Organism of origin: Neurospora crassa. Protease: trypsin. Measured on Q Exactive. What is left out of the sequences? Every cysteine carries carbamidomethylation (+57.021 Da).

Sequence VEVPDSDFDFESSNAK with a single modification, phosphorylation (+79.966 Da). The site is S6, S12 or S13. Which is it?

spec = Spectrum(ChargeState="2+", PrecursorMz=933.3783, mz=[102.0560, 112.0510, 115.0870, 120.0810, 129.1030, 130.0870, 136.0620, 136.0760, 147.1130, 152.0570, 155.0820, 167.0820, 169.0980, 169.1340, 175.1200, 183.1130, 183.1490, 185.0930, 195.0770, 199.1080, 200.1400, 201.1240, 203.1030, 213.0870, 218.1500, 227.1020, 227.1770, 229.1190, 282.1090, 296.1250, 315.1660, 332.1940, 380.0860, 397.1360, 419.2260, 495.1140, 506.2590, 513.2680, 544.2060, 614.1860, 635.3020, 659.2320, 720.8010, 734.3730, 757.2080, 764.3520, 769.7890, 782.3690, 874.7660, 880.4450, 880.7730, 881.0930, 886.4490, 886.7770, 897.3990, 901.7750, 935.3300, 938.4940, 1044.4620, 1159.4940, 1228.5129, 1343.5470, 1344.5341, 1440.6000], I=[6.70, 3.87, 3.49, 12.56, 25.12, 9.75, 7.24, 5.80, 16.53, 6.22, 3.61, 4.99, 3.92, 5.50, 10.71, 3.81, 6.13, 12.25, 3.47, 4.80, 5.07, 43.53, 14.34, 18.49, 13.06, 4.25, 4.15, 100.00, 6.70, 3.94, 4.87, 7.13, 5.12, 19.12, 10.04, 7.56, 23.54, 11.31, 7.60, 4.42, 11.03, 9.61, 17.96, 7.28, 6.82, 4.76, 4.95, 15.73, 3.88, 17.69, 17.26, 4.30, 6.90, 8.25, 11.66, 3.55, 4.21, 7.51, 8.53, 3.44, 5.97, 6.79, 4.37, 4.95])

Supporting ion data: y5 at 506.2590, y7 at 782.3690 and y8 at 897.3990. Fit: S6, not S12. Localization to S6 is in line with y5 at 506.2590, y7 at 782.3690 and y8 at 897.3990; localization to S13 is not. The site turns out to be S6: VEVPDS[Phospho]DFDFESSNAK.

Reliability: 0.99
Fragment matches: 102.0560 immonium E | 120.0810 immonium F | 129.1030 y1-H2O | 130.0870 y1-NH3 | 147.1130 y1 | 185.0930 int PD-CO | 200.1400 y2-H2O | 201.1240 a2 | 213.0870 int PD | 218.1500 y2 | 229.1190 b2 | 315.1660 y3-NH3 | 332.1940 y3 | 380.0860 int PDS[Phospho] | 419.2260 y4 | 495.1140 int PDS[Phospho]D | 506.2590 y5 | 635.3020 y6 | 720.8010 y13-H3PO4++ | 757.2080 int PDS[Phospho]DFD | 764.3520 y7-H2O | 769.7890 y13++ | 782.3690 y7 | 897.3990 y8 | 1044.4620 y9 | 1159.4940 y10 | 1228.5129 y11-H3PO4 | 1343.5470 y12-H3PO4 | 1440.6000 y13-H3PO4